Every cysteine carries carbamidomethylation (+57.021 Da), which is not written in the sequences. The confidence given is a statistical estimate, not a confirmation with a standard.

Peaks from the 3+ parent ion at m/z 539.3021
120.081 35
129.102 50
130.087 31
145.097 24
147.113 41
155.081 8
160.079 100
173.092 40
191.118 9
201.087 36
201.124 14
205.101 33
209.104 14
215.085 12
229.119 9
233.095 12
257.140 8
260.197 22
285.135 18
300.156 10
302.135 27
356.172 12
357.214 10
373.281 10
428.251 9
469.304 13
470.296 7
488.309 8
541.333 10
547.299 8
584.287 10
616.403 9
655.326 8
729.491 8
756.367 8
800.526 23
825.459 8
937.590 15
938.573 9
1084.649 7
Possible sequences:
1. MTAEVFHALKDILK - confident, 99%
Mods: none | Mass error: +2.5 ppm | Bonds covered: 10 of 13 | Protein match: Enolase (eno, Q73P50) | Precursor neutral mass: 1614.884 Da | Order taken from the database: M1-T2, A3-V5
Annotated peaks:
120.081 35 imm F
129.102 50 y1-H2O
130.087 31 y1-NH3
145.097 24 none
147.113 41 y1
155.081 8 none
160.079 100 none
173.092 40 none
191.118 9 none
201.087 36 none
201.124 14 none
205.101 33 a2
209.104 14 none
215.085 12 b2-H2O
229.119 9 none
233.095 12 b2
257.140 8 none
260.197 22 y2
285.135 18 none
300.156 10 AEV internal
302.135 27 TAE internal
356.172 12 FHA internal
357.214 10 LKD internal
373.281 10 y3
428.251 9 ALKD internal
469.304 13 none
470.296 7 y4-H2O
488.309 8 y4
541.333 10 none
547.299 8 none
584.287 10 none
616.403 9 y5
655.326 8 none
729.491 8 y6
756.367 8 none
800.526 23 y7
825.459 8 none
937.590 15 y8
938.573 9 none
1084.649 7 y9

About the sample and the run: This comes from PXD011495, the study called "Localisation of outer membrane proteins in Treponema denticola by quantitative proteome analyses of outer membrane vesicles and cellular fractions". The material is from Treponema denticola ATCC 35405. Experimental condition: strain: ATCC 35405. For digestion, trypsin was used. Acquisition: HCD on Q Exactive.